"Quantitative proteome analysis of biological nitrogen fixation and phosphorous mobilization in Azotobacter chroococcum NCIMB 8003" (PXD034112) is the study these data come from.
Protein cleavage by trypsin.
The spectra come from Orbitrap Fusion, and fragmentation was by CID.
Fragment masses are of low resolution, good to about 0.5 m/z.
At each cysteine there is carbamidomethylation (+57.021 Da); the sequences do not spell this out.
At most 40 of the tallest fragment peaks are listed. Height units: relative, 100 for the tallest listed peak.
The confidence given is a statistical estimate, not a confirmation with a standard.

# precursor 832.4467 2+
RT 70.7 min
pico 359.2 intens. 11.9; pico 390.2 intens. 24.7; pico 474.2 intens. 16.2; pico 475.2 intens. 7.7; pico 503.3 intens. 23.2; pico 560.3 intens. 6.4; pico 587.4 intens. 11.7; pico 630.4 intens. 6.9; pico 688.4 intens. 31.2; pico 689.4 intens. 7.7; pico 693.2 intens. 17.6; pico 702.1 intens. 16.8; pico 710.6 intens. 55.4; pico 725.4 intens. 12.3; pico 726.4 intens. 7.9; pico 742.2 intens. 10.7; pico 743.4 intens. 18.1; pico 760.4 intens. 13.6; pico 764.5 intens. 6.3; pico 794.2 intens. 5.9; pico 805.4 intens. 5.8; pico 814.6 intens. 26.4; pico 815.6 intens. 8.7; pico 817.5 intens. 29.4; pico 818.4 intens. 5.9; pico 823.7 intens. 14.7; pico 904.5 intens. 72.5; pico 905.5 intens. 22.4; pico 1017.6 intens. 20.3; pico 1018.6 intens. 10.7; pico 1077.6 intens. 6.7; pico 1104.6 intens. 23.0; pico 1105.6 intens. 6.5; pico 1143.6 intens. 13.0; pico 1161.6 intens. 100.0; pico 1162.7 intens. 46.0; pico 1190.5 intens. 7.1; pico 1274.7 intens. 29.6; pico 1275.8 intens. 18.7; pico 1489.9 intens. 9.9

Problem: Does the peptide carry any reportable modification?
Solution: None to report.

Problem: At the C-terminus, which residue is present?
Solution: R (arginine).

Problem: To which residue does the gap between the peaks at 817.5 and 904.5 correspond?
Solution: Observed difference: 87.0. Matching residue: serine (S). Residue mass: 87.0.

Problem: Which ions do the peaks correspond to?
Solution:
359.2 → y3
474.2 → y4
587.4 → y5
688.4 → y6
817.5 → y7
904.5 → y8
1017.6 → y9
1104.6 → y10
1161.6 → y11
1274.7 → y12
702.1 → y13++
390.2 → b3
503.3 → b4
560.3 → b5
760.4 → b7
1077.6 → b10
1190.5 → b11
1489.9 → b14
1143.6 → y11-H2O
630.4 → b6-NH3
743.4 → b7-NH3
823.7 → parent-H2O++
689.4 → y6 iso1
818.4 → y7 iso1
905.5 → y8 iso1
1018.6 → y9 iso1
1105.6 → y10 iso1
1162.7 → y11 iso1
1275.8 → y12 iso1

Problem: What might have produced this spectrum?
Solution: FNQIGSLSETLDAIR
Match probability: 0.99

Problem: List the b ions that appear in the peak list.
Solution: b3, b4, b5, b7, b10, b11 and b14.

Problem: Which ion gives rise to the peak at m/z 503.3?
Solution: m/z 503.3 represents b4, namely the first 4 residues (FNQI), charge 1+.

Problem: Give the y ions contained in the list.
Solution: y3, y4, y5, y6, y7, y8, y9, y10, y11, y12 and y13.

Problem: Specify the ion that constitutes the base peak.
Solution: Peak at m/z 1161.6, assigned y11: the last 11 residues (GSLSETLDAIR), charge 1+.